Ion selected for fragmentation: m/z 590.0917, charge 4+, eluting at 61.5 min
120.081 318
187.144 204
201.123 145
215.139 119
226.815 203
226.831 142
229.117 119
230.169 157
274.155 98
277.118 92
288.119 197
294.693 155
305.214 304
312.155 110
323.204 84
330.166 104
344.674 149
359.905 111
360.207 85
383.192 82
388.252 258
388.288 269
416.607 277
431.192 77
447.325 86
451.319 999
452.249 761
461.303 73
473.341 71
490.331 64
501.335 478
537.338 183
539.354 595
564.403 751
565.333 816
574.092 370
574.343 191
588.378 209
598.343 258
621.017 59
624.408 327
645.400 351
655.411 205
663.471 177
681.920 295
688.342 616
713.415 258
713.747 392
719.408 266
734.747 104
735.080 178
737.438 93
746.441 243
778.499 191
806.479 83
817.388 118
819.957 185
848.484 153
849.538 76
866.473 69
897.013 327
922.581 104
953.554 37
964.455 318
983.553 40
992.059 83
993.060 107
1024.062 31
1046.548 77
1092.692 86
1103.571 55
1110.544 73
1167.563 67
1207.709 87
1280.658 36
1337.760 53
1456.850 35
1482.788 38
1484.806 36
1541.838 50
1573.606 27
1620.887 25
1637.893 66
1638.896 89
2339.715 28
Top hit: [TMTpro]-M[Oxidation]IPGFEDGIK[TMTpro]GHK[TMTpro], probability 0.99
PTMs: a TMTpro tag on the N-terminus, oxidation on M1, a TMTpro tag on K10 and a TMTpro tag on K13; Formula: C88[13C]21H176N20[15N]6O28S; Theoretical neutral mass: 2356.3395 Da; Precursor error: -0.8 ppm; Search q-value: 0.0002; Measured neutral mass: 2356.338 Da
Explained peaks: y1 at 451.32, b2 at 565.33, b1 at 452.25, y4²⁺ at 539.35, b2-CH4SO at 501.34, parent-CH4SO⁴⁺ at 574.09, y3 at 645.40, y6²⁺ at 624.41, y11²⁺ at 897.01, immonium F at 120.08, tag ion at 305.21, y7²⁺ at 681.92, y6³⁺ at 416.61, b4 at 719.41, y11³⁺ at 598.34, y8²⁺ at 746.44, y2 at 588.38, b4-CH4SO at 655.41, parent-CH4SO⁴⁺ isotope at 574.34, a2 at 537.34, y2²⁺ at 294.69, y10²⁺ at 848.48, y4³⁺ at 359.91, y8-H2O²⁺ at 737.44, int(FE) at 277.12, y3²⁺ at 323.20, int(PGFE) at 431.19, b7-CH4SO at 1046.55, b7 at 1110.54, b5 at 866.47, b8 at 1167.56, int(K[TMTpro]G) at 490.33, b8-CH4SO at 1103.57, y12²⁺ at 953.55, b9 at 1280.66

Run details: The peptides result from digestion with trypsin. MS used: Orbitrap Fusion Lumos.